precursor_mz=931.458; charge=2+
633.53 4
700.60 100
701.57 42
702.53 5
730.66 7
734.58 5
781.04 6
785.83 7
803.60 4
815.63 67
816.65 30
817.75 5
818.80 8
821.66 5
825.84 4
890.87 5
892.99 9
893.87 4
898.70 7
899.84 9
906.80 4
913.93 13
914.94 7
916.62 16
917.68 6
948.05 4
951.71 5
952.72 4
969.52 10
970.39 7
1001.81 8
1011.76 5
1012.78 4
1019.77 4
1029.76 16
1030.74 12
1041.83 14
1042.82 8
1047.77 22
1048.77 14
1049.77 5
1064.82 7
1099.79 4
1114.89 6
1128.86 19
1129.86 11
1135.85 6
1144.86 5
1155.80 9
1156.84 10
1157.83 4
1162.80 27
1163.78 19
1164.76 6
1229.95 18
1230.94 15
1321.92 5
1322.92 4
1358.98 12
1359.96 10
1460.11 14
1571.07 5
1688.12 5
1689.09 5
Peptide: GM(ox)LWETSLLDPEEGIR
Assignment confidence: fairly high
Monoisotopic mass: 1860.8928 Da
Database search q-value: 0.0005
Peaks accounted for:
633.53 4 b5
700.60 100 y6
701.57 42 y6 isotope
702.53 5 none
730.66 7 none
734.58 5 b6
781.04 6 none
785.83 7 none
803.60 4 b7-H2O
815.63 67 y7
816.65 30 y7 isotope
817.75 5 none
818.80 8 none
821.66 5 b7
825.84 4 none
890.87 5 none
892.99 9 none
893.87 4 none
898.70 7 none
899.84 9 none
906.80 4 none
913.93 13 none
914.94 7 none
916.62 16 b8-H2O
917.68 6 none
948.05 4 none
951.71 5 none
952.72 4 none
969.52 10 none
970.39 7 none
1001.81 8 none
1011.76 5 none
1012.78 4 none
1019.77 4 a9
1029.76 16 b9-H2O
1030.74 12 b9-H2O isotope
1041.83 14 y9
1042.82 8 y9 isotope
1047.77 22 b9
1048.77 14 b9 isotope
1049.77 5 none
1064.82 7 none
1099.79 4 none
1114.89 6 none
1128.86 19 y10
1129.86 11 y10 isotope
1135.85 6 none
1144.86 5 b10-H2O
1155.80 9 none
1156.84 10 none
1157.83 4 none
1162.80 27 b10
1163.78 19 b10 isotope
1164.76 6 none
1229.95 18 y11
1230.94 15 y11 isotope
1321.92 5 none
1322.92 4 none
1358.98 12 y12
1359.96 10 y12 isotope
1460.11 14 none
1571.07 5 none
1688.12 5 b15
1689.09 5 b15 isotope

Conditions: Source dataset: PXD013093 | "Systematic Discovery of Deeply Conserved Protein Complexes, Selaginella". Sampled organism(s): Selaginella moellendorffii. Peptides were generated by digestion with trypsin. The spectra were recorded on Orbitrap Fusion Lumos. Fragments were measured at unit resolution, so match them within 0.5 m/z.